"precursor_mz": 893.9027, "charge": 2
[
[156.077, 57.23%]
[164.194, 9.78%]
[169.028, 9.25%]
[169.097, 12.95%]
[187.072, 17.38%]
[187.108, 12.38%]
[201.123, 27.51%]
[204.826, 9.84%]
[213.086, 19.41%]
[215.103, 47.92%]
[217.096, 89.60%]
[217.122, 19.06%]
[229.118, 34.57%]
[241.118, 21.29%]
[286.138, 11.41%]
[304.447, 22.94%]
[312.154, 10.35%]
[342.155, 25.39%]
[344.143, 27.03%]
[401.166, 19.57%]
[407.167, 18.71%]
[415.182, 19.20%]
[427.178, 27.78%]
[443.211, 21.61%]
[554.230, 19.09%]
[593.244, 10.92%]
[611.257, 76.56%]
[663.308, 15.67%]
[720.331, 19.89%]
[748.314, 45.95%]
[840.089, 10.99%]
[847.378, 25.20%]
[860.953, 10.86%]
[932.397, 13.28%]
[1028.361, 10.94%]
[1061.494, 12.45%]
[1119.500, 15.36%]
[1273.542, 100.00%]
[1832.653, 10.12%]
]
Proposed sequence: VDIDAPDVDVHGPDWH
Posterior probability: 99%
PTMs: none; Elemental formula: C79H111N21O27; Mass error: -2.8 ppm; Explained intensity: 69%; Backbone bonds with an ion: 10 of 15; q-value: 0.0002; Protein match: Neuroblast differentiation-associated protein AHNAK (AHNAK, Q09666); Species: Homo sapiens; Termini: one end was not made by the enzyme; Order not shown by the fragments: V1-D2, I3-D4, P6-D7, V8-D9, P13-D14
What each peak is:
156.08	y1
342.16	y2
554.23	y4
611.26	y5
748.31	y6
847.38	y7
1061.49	y9
1273.54	y11
215.10	b2
443.21	b4
593.24	y5-H2O
187.11	a2
169.10	int AP
187.07	int DA
201.12	int DI-CO
213.09	int PD
229.12	int DI
312.15	int PDV
344.14	int DID
407.17	int HGPD
415.18	int DIDA
427.18	int PDVD
663.31	int PDVDVH

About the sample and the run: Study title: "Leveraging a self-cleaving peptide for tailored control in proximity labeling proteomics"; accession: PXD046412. The sample was taken from Homo sapiens. Experimental condition: material: cells; extract: streptavidin pull-down of biotinylated proteins. The proteins underwent trypsin digestion. The instrument was Q Exactive HF. Charge deconvolution was applied to those fragments whose charge was readable.